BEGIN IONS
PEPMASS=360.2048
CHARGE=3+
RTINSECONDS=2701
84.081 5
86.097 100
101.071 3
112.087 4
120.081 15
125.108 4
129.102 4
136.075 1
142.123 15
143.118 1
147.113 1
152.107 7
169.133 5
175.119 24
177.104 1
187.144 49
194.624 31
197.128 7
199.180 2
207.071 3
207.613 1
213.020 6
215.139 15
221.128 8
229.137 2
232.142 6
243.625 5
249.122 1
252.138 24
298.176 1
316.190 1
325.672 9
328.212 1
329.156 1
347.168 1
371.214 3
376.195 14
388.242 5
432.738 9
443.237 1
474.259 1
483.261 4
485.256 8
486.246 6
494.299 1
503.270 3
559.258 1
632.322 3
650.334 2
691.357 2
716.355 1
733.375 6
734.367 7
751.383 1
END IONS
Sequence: LTITC[Carbamidomethyl]VMIK - uncertain, 40%; or LITTC[Carbamidomethyl]VMIK - outside chance, 20%; or ITISRMTTR - outside chance, 5%
Precursor neutral mass: 1077.593 Da
Marked peaks, taking the likeliest candidate:
| m/z | ion |
|---|---|
| 147.113 | y1 |
| 650.334 | y5 |
| 325.672 | y5²⁺ |
| 751.383 | y6 |
| 376.195 | y6²⁺ |
| 432.738 | y7²⁺ |
| 483.261 | y8²⁺ |
| 215.139 | b2 |
| 129.102 | y1-H2O |
| 733.375 | y6-H2O |
| 474.259 | y8-H2O²⁺ |
| 197.128 | b2-H2O |
| 187.144 | a2 |
| 84.081 | K-NH3 immonium |
| 86.097 | L/I immonium |

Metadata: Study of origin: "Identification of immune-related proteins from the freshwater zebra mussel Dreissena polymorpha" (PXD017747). Sample source (organism): Dreissena polymorpha. Protease: trypsin. Mass spectrometer used: Q Exactive HF.